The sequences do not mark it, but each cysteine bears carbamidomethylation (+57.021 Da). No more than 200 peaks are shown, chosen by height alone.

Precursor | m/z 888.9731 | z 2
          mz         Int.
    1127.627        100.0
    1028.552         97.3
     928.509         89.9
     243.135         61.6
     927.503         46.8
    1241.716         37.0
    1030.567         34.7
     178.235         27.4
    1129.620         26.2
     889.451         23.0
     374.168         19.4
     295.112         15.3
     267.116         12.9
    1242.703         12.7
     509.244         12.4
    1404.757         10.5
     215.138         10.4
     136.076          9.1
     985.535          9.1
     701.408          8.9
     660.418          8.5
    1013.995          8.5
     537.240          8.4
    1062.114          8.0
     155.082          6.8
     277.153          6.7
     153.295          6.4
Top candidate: LEMYLVTPEGLRPMK
ID confidence: 99%
Next best: none found
Modified residues: none
Molecular formula: C80H133N19O22S2
Monoisotopic mass: 1775.9314 Da
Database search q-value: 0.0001
Measured neutral mass: 1775.932 Da
Residues the ladder does not order: L1-E2, P8-E9, G10-K15
Labelled peaks:
imm Y: 136.076
a2: 215.138
b2: 243.135
internal MY-CO: 267.116
internal YL: 277.153
internal MY: 295.112
b3: 374.168
a4: 509.244
b4: 537.240
y6: 701.408
y8: 927.503
y9: 1028.552
y10: 1127.627

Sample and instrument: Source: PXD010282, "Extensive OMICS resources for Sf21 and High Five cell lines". Organisms in this study: Spodoptera frugiperda and Trichoplusia ni. Digest: trypsin. Charge deconvolution was applied to those fragments whose charge was readable.